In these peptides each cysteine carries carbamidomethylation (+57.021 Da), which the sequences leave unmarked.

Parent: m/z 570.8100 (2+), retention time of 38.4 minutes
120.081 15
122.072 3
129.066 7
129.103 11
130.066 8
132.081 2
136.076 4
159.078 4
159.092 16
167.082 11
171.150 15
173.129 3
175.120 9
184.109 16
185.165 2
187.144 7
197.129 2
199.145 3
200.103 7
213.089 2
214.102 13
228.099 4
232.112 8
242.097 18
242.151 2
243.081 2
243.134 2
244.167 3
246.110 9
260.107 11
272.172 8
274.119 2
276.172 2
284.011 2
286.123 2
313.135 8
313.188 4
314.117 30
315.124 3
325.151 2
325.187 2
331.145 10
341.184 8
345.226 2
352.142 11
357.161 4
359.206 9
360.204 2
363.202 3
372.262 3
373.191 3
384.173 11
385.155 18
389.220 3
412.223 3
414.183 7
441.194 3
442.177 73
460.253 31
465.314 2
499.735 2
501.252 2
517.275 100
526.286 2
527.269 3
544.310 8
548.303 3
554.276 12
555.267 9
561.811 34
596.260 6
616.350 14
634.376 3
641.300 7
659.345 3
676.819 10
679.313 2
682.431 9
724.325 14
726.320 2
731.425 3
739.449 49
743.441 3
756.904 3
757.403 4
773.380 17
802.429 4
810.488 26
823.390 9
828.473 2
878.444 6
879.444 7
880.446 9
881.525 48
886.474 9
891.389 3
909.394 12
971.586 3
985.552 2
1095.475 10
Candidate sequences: {"QMAAGLPLSPR": 0.90}
Molecular formula: C49H85N15O14S
Precursor mass error: -5.8 ppm
Species: Homo sapiens
Neutral mass: 1139.605 Da
Stretches of unproven order: Q1-M2, L6-L8
Fragment assignments: 175.12 [y1+]; 272.17 [y2+]; 359.21 [y3+]; 682.43 [y6+]; 739.45 [y7+]; 810.49 [y8+]; 881.53 [y9+]; 260.11 [b2+]; 331.15 [b3+]; 276.17 [y5-H2O++]; 242.10 [b2-H2O+]; 243.08 [b2-NH3+]; 313.14 [b3-H2O+]; 314.12 [b3-NH3+]; 384.17 [b4-H2O+]; 385.16 [b4-NH3+]; 441.19 [b5-H2O+]; 442.18 [b5-NH3+]; 554.28 [b6-H2O+]; 555.27 [b6-NH3+]; 232.11 [a2+]; 561.81 [prec-H2O++]; 129.07 [AG internal]; 200.10 [AAG internal]; 242.15 [AGL internal]; 313.19 [AAGL internal]

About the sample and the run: Taxon: Homo sapiens. Fragmentation = HCD.